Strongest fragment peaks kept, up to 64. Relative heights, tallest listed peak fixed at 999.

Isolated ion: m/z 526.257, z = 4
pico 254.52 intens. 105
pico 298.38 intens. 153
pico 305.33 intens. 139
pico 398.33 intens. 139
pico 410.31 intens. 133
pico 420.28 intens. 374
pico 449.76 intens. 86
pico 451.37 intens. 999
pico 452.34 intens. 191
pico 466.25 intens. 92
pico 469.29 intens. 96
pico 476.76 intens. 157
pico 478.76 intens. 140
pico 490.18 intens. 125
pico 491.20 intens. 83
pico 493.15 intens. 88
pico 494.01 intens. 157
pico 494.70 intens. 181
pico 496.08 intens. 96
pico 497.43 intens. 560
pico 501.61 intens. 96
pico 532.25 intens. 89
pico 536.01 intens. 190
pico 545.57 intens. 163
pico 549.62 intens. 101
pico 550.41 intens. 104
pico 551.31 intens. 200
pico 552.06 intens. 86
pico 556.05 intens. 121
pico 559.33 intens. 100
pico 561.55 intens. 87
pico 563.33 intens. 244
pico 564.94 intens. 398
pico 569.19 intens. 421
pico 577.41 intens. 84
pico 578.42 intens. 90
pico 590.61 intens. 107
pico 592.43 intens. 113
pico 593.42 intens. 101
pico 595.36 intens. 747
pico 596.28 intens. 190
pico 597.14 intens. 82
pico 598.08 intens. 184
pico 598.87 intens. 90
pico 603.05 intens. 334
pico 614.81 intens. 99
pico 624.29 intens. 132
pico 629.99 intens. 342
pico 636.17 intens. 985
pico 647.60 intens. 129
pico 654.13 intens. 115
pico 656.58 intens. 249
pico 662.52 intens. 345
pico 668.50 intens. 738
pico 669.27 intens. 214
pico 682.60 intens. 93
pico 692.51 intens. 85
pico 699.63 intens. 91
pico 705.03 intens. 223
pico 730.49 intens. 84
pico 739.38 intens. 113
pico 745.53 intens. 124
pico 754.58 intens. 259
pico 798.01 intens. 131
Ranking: {"(+304.21)-DSSHSEDSEGTTNK(+304.21)": "almost certain"}
Modified residues: an iTRAQ 8-plex tag on the N-terminus and an iTRAQ 8-plex tag on K14; Elemental formula: C70[13C]14H136N24[15N]2O36; Cleavages seen: 4 of 13; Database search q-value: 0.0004; Observed mass: 2100.999 Da
Annotation: 451.37 [y_1 +K(+304.21)], 578.42 [y_8 2+], 420.28 [b_1 +(+304.21)-D], 668.50 [b_10 2+], 452.34 [y_1 13C]

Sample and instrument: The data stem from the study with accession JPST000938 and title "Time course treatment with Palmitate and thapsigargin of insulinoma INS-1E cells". The origin of the sample is Rattus rattus. Proteins digested, iTRAQ 8-plex labelled, pooled, fractionated by liquid chromatography (fractions each run separately), analysed by LC-MS/MS on LTQ Orbitrap Velos. Recorded for this sample: material: INS-1E insulinoma cells; strain: INS-1E. Digested with trypsin. The spectra come from LTQ Orbitrap Velos, and fragmentation was by CID. Fragments were measured at unit resolution, so match them within 0.5 m/z.